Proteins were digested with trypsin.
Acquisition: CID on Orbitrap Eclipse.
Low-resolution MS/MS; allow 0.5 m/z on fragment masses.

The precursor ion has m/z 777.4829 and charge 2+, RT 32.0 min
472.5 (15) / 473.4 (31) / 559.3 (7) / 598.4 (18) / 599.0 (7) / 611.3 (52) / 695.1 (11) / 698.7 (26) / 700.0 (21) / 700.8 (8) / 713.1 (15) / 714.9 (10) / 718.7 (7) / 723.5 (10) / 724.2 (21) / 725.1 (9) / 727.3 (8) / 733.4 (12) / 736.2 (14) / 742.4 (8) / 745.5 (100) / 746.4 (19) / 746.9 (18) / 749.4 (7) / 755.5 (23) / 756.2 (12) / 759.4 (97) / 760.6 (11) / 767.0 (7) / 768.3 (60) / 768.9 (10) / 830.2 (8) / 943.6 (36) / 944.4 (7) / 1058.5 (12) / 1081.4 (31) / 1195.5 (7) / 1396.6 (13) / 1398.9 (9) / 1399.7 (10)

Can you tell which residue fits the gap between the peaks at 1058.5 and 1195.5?
The gap amounts to 137.0; the matching residue is histidine (H) at residue mass 137.1.

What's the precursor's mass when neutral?
Evaluating 2 × (m/z − 1.00728) gives 1552.951 Da.

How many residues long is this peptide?
The peptide is 7 residues long.

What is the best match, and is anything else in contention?
1. (tmt)-EHDLK(tmt)PK(tmt)	confident, 99%

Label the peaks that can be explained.
mz,ion
472.5,y4^2+
473.4,y2
598.4,y6^2+
611.3,b3
724.2,b4
725.1,b4 M+1
768.3,precursor-H2O^2+
830.2,y3
943.6,y4
944.4,y4 M+1
1058.5,y5
1081.4,b5
1195.5,y6

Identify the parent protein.
Large ribosomal subunit protein mL52 (Mrpl52, Q9D0Y8), residues 104 to 110.